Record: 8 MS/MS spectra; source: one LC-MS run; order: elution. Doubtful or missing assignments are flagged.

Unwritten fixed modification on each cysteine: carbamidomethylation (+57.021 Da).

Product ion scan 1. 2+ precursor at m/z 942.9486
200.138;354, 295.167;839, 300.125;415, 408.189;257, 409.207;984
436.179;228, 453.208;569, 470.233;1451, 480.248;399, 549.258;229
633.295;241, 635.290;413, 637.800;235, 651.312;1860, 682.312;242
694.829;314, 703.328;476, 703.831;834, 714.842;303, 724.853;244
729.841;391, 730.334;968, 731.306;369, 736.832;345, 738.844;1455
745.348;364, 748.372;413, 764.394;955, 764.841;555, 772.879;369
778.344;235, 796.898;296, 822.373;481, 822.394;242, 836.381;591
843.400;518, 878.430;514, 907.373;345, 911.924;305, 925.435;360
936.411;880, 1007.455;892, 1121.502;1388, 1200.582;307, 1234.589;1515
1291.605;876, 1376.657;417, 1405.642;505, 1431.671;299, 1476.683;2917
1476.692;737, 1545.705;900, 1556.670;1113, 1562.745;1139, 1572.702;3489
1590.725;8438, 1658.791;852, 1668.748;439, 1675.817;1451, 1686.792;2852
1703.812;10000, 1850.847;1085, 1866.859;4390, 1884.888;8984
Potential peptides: {"LTGSYYHNANLGNANIY": 0.99}
Peak assignments: {"y(2)+": 295.167, "y(3)+": 409.207, "y(4)+": 480.248, "b(12)-NH3++": 637.800, "y(6)+": 651.312, "y(12)++": 682.312, "b(13)++": 703.328, "b(14)-H2O++": 729.841, "b(14)-NH3++": 730.334, "b(14)++": 738.844, "y(7)+": 764.394, "b(7)+": 822.373, "b(16)-H2O++": 843.400, "y(8)+": 878.430, "b(8)+": 936.411, "b(9)+": 1007.455, "b(10)+": 1121.502, "y(11)+": 1200.582, "b(11)+": 1234.589, "b(12)+": 1291.605, "b(13)+": 1405.642, "b(14)+": 1476.683, "b(15)-H2O+": 1572.702, "b(15)+": 1590.725, "a(16)+": 1675.817, "b(16)-NH3+": 1686.792, "b(16)+": 1703.812, "p+": 1884.888}

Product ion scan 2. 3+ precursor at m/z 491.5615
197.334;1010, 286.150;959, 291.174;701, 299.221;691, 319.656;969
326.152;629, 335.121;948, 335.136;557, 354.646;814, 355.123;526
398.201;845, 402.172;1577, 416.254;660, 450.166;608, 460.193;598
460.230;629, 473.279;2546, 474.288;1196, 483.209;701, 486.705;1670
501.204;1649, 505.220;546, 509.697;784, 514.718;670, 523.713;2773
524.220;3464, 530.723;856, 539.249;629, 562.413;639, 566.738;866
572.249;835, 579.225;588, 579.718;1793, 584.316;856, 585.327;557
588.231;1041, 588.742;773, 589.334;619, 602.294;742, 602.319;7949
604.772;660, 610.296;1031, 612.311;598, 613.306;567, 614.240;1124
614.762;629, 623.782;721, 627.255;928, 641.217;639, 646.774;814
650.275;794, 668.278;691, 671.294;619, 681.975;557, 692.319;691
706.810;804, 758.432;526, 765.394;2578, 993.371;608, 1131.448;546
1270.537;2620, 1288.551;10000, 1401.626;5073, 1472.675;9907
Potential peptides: {"ALLEAGDYEGLQR plus a calcium ion in place of two protons (+37.947 Da), site not determined": 0.90}
Peak assignments: {"y(2)-NH3+": 286.150, "y(3)+": 416.254, "y(4)+": 473.279, "y(9)-H2O++": 514.718, "y(9)++": 523.713, "y(10)-H2O++": 579.225, "y(10)-NH3++": 579.718, "y(5)-H2O+": 584.316, "y(10)++": 588.231, "y(5)+": 602.319, "y(12)-H2O++": 692.319, "y(6)+": 765.394, "y(11)-H2O+": 1270.537, "y(11)+": 1288.551, "y(12)+": 1401.626}

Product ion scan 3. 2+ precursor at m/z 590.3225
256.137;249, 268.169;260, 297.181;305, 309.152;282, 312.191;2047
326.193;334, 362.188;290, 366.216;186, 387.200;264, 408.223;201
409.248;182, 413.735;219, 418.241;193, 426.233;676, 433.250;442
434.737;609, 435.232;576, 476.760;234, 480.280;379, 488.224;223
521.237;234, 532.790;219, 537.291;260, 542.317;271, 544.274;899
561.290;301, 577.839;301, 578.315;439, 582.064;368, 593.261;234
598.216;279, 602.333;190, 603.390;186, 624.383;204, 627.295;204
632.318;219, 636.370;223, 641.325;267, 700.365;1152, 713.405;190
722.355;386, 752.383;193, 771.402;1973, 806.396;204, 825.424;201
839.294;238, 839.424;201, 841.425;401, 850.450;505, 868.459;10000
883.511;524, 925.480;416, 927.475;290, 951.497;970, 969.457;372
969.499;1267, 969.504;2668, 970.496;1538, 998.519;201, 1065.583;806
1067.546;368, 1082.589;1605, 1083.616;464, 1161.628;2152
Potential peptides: {"PITPAGVYSFK": 0.99}
Peak assignments: {"b(3)+": 312.191, "b(4)+": 409.248, "y(8)++": 434.737, "b(5)+": 480.280, "y(10)-H2O++": 532.790, "y(4)+": 544.274, "b(7)+": 636.370, "y(6)+": 700.365, "y(7)+": 771.402, "y(8)-H2O+": 850.450, "y(8)+": 868.459, "y(9)-H2O+": 951.497, "y(9)+": 969.504, "y(10)+": 1082.589}

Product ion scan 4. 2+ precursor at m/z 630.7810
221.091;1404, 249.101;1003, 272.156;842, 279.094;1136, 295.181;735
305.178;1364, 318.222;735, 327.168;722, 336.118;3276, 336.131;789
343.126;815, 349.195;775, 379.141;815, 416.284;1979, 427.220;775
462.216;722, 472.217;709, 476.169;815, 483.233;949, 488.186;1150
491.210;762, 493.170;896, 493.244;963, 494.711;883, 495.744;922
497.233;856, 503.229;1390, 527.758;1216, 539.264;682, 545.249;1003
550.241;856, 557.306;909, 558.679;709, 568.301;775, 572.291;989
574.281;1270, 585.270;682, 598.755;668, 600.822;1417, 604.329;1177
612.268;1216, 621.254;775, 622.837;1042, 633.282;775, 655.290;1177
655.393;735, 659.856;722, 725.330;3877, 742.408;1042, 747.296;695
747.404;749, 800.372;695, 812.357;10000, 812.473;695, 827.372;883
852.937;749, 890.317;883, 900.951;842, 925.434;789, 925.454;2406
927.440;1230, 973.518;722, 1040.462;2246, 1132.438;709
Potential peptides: {"GYDLSAN[Deamidated]NMFK": 0.90, "GYDLSANN[Deamidated]MFK": 0.05}
Localization is not certain.
Peak assignments, assuming the first: {"b(2)+": 221.091, "b(3)+": 336.118, "y(4)+": 539.264, "y(6)+": 725.330, "y(7)+": 812.357, "y(8)+": 925.454, "y(9)+": 1040.462}

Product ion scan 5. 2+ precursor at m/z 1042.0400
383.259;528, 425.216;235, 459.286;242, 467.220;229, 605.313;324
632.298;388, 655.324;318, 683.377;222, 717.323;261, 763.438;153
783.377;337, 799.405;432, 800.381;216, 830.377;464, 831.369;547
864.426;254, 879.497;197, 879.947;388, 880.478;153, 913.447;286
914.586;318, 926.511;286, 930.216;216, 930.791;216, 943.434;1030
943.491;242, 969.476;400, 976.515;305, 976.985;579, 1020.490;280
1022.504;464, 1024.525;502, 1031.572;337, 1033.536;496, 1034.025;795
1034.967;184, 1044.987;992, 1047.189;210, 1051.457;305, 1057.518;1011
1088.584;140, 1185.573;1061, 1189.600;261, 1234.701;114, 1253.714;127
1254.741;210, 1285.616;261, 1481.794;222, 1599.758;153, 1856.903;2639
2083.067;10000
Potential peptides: {"IITTGPQSVELINN[Deamidated]DPNTR": 0.75, "IITTGPQSVELINNDPN[Deamidated]TR": 0.05}
Localization is not certain.
Peak assignments, assuming the first: {"y(6)+": 717.323, "y(14)++": 799.405, "y(7)+": 831.369, "b(9)-H2O+": 879.497, "b(9)-NH3+": 880.478, "y(18)-H2O++": 976.515, "y(18)-NH3++": 976.985, "p-NH3++": 1033.536, "y(9)+": 1057.518, "b(12)-H2O+": 1234.701, "y(11)+": 1285.616, "b(14)+": 1481.794, "y(17)+": 1856.903, "p+": 2083.067}

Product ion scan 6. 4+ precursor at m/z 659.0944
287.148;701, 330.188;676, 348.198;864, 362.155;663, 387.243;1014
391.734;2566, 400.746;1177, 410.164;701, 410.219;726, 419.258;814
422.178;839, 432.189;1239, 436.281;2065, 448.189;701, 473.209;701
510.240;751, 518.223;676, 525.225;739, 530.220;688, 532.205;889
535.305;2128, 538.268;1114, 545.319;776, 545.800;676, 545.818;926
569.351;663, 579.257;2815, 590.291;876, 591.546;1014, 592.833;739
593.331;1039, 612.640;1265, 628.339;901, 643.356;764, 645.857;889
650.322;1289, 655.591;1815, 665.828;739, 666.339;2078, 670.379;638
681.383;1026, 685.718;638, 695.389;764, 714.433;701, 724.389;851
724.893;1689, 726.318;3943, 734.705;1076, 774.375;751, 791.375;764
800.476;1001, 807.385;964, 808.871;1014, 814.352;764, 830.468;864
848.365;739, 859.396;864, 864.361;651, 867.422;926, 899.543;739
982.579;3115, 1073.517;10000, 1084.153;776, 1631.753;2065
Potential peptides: {"FRKPGTLVTSNTSGIPIHFMSEGR isolated at M+1": 0.60, "FRKPGTLVTSN[Deamidated]TSGIPIHFMSEGR": 0.25}
The 1 Da shift has two readings: isotope or deamidation.
Peak assignments, assuming the first: {"b(2)-NH3+": 287.148, "b(7)-H2O++": 391.734, "b(7)++": 400.746, "y(7)++": 432.189, "b(10)-H2O++": 535.305, "y(5)+": 579.257, "b(11)-NH3++": 592.833, "b(11)-NH3++ isotope": 593.331, "b(12)-NH3++": 643.356, "y(12)++": 665.828, "b(6)-NH3+": 670.379, "b(13)++": 695.389, "y(6)+": 726.318, "b(7)+": 800.476, "y(16)++": 867.422, "b(8)+": 899.543, "b(9)-H2O+": 982.579, "y(9)+": 1073.517}

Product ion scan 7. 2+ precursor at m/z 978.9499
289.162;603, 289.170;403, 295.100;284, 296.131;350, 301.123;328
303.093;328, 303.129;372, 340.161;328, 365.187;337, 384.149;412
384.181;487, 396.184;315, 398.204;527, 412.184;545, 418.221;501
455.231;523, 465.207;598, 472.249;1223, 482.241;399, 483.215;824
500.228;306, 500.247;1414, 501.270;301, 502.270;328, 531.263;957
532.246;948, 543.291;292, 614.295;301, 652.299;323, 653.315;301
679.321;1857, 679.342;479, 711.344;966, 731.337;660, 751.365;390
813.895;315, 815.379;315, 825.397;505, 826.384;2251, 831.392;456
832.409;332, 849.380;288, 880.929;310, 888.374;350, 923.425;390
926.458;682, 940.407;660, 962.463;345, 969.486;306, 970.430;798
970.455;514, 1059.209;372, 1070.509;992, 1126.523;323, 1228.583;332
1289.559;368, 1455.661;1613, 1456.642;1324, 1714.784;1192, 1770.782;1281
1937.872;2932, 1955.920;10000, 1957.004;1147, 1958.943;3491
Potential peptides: {"SVANGAPAYWN[Deamidated]NPYFER": 0.75, "SVANGAPAYWNN[Deamidated]PYFER": 0.25}
Localization is not certain.
Peak assignments, assuming the first: {"b(5)-NH3+": 412.184, "a(6)+": 472.249, "b(6)-H2O+": 482.241, "b(6)-NH3+": 483.215, "b(6)+": 500.247, "y(4)+": 614.295, "y(5)+": 711.344, "y(6)+": 825.397, "b(9)+": 831.392, "y(7)+": 940.407, "p-NH3++": 970.430, "y(9)+": 1289.559, "y(15)+": 1770.782}

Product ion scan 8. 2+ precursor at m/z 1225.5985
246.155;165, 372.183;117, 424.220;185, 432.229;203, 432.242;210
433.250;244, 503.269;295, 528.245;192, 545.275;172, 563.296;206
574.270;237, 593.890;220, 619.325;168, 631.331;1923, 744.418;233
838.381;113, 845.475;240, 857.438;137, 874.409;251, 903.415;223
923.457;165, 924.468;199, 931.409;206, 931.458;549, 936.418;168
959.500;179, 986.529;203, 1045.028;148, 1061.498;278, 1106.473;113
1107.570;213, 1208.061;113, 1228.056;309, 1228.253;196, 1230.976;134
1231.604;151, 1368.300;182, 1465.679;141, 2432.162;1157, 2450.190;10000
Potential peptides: {"GIFANSPWIDENFNTIQAWAR": 0.90}
Peak assignments: {"y(2)+": 246.155, "y(3)+": 432.229, "b(5)+": 503.269, "y(5)+": 631.331, "y(6)+": 744.418, "y(7)+": 845.475, "y(8)+": 959.500, "b(9)+": 986.529, "p+": 2450.190}

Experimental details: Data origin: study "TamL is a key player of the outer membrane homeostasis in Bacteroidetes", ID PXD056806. Material from Flavobacterium johnsoniae was analysed. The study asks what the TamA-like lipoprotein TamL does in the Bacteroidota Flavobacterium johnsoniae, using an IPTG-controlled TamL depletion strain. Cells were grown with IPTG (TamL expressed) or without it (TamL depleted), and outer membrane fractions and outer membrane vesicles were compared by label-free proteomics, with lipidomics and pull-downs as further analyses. Recorded for this sample: medium: CYE medium. The sample was digested using trypsin. Acquisition was done on timsTOF Pro.